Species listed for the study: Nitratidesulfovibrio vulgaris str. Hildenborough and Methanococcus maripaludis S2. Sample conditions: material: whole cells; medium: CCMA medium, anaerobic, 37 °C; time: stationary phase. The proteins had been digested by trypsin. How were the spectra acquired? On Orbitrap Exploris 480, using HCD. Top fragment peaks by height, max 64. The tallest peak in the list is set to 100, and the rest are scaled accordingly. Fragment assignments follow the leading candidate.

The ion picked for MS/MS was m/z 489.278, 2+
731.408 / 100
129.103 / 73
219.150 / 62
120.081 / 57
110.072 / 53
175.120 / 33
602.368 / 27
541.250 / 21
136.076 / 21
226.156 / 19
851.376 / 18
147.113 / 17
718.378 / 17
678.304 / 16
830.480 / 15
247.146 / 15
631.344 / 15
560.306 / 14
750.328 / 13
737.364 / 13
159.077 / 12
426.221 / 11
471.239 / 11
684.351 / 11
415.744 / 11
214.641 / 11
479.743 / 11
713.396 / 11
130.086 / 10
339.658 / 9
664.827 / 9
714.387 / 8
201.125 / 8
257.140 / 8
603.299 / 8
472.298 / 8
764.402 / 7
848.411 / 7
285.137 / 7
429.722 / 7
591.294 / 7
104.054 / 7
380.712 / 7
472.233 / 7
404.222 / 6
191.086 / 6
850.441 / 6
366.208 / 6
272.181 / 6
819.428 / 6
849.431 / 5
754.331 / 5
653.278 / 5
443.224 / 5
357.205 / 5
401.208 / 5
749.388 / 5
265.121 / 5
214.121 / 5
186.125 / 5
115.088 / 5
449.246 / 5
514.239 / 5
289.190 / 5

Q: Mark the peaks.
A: 731.408 is y6; 129.103 is y1-H2O; 219.150 is a2; 120.081 is immonium F; 602.368 is y5; 147.113 is y1; 830.480 is y7; 247.146 is b2; 415.744 is y7++; 713.396 is y6-H2O; 130.086 is y1-NH3; 714.387 is y6-NH3; 366.208 is y6++; 357.205 is y6-H2O++

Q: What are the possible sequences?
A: FVEGLREK
ID confidence: highly likely, 95%
Alternatives: none found

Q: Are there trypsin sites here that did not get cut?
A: The number of missed sites is 1: after R6.

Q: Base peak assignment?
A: The ion at m/z 731.408 is y6, corresponding to the last 6 residues (EGLREK), charge 1+.

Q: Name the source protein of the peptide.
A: Phosphoesterase, RecJ-like:RNA binding S1:OB-fold nucleic acid binding domain Related protein (MMP1314, Q6LXN5, Methanococcus maripaludis), residues 738 to 745.